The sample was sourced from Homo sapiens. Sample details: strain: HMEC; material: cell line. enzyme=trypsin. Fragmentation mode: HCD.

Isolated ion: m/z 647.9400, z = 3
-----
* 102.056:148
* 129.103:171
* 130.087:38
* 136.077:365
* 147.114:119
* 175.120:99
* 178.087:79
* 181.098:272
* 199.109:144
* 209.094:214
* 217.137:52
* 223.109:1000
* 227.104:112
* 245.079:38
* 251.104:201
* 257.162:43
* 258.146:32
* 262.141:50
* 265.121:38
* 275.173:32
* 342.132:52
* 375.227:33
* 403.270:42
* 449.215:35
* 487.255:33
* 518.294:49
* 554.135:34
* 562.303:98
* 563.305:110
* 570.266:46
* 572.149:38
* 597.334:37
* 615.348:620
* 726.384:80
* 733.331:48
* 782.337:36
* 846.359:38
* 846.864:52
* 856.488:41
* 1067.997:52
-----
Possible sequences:
- SYEDDDDMDLQPN(+0.98)KQK | 0.90
Mods: deamidation on N13
Chemical formula: C79H120N20O35S
Bond coverage: 7 of 15
From protein: Mini-chromosome maintenance complex-binding protein (MCMBP, Q9BTE3)
Protein positions: 167-182
Observed mass: 1940.798 Da
Order not fixed by the main ion series: S1-Y2, E3-D9, L10-Q11
Peak labels: imm(E) 102.056 | y(1)-18 129.103 | y(1)-17 130.087 | imm(Y) 136.077 | y(1) 147.114 | a(2) 223.109 | ED internal 245.079 | b(2) 251.104 | y(2)-18 257.162 | y(2)-17 258.146 | y(2) 275.173 | y(3) 403.270 | y(4) 518.294 | y(5) 615.348 | y(6)-17 726.384 | y(14)^2 846.359 | y(14)^2 M+1 846.864 | y(7) 856.488